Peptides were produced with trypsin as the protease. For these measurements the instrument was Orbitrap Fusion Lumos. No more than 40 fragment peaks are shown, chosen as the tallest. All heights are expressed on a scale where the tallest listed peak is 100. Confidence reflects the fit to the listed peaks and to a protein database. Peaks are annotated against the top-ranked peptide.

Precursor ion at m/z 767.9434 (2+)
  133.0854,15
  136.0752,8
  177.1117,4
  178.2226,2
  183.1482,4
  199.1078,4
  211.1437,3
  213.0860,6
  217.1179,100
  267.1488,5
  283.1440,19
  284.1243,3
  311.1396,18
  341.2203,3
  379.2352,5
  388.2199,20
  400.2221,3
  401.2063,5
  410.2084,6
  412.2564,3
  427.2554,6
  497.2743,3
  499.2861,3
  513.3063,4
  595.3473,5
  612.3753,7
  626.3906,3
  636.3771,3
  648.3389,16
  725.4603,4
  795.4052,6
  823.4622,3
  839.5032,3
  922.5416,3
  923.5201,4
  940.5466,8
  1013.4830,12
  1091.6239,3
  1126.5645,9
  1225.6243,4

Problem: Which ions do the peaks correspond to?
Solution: 183.1482 (int(PL-CO)) | 199.1078 (y2-H2O) | 211.1437 (int(PL)) | 217.1179 (y2) | 341.2203 (int(LLN)) | 379.2352 (int(PAPL)) | 400.2221 (int(TGIQ)) | 412.2564 (int(GIQL)) | 427.2554 (y4) | 499.2861 (b5) | 595.3473 (y6) | 612.3753 (b6) | 725.4603 (b7) | 839.5032 (b8) | 922.5416 (b9-H2O) | 923.5201 (y9) | 940.5466 (b9) | 1091.6239 (b11-NH3)

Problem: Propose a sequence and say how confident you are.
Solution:
  VTGIQLLNTPAPLPT (99%)

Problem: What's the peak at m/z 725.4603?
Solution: m/z: 725.4603 | Ion: b7 | Description: the first 7 residues (VTGIQLL), charge 1+